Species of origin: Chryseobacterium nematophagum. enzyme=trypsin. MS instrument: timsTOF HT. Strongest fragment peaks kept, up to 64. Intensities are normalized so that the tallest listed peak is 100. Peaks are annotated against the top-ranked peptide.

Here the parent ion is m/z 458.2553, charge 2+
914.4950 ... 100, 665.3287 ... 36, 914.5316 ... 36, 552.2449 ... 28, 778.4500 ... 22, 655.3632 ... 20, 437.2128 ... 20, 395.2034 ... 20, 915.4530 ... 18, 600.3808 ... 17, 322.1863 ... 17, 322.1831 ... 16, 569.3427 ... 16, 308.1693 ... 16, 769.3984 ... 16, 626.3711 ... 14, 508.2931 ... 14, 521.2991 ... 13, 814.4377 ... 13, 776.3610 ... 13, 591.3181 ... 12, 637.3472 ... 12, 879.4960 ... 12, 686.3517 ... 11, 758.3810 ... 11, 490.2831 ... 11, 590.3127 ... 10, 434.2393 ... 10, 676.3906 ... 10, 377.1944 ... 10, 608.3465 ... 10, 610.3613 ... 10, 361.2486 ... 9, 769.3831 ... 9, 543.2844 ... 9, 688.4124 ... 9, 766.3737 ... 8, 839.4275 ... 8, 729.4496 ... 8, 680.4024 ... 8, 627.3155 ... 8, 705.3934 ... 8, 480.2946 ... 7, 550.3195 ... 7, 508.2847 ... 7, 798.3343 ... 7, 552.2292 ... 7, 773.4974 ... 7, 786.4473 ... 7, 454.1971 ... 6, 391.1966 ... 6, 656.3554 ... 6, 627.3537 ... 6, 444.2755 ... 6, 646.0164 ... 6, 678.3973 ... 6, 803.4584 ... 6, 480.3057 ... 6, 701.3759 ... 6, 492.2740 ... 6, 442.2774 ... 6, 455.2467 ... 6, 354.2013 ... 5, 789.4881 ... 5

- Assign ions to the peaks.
  y4 = 521.2991; y5 +S = 608.3465; y7 +GI = 778.4500; b3 +HGI = 308.1693; b4 +S = 395.2034; b5 +I = 508.2847; b6 +F = 655.3632; b7 +N = 769.3984; y3-NH3 = 391.1966; y5-NH3 = 591.3181; b4-H2O = 377.1944; b5-H2O = 490.2831; b6-H2O = 637.3472; a5 = 480.2946

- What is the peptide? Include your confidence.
  HGISIFNK (confidence 0.99)